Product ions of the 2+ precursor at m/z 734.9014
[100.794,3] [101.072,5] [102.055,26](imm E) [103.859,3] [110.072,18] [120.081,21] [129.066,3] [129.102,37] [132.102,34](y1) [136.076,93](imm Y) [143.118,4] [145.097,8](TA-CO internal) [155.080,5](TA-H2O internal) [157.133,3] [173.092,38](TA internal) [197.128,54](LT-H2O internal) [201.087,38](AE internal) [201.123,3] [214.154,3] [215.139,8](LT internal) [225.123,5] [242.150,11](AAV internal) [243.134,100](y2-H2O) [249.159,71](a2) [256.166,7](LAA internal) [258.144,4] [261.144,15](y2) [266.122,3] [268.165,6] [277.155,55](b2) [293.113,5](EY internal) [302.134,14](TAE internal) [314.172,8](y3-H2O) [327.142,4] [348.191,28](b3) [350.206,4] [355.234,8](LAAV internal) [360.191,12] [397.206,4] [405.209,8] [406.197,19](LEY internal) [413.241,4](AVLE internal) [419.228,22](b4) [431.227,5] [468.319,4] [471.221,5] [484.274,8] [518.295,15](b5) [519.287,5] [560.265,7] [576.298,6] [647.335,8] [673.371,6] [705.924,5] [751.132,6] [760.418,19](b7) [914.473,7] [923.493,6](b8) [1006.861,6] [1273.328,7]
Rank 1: YLAAVLEYLTAEI, secure
Monoisotopic mass: 1467.7861 Da; Bonds covered: 8 of 12; Precursor neutral mass: 1467.788 Da

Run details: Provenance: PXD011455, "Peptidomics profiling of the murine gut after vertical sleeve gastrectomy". The biological material was derived from Mus musculus. Conditions of this sample: extract: 80% acetonitrile supernatant, HLB solid phase extraction, reduced and alkylated peptides. The spectra come from peptides that were not subjected to protease digestion. Acquisition instrument: Q Exactive.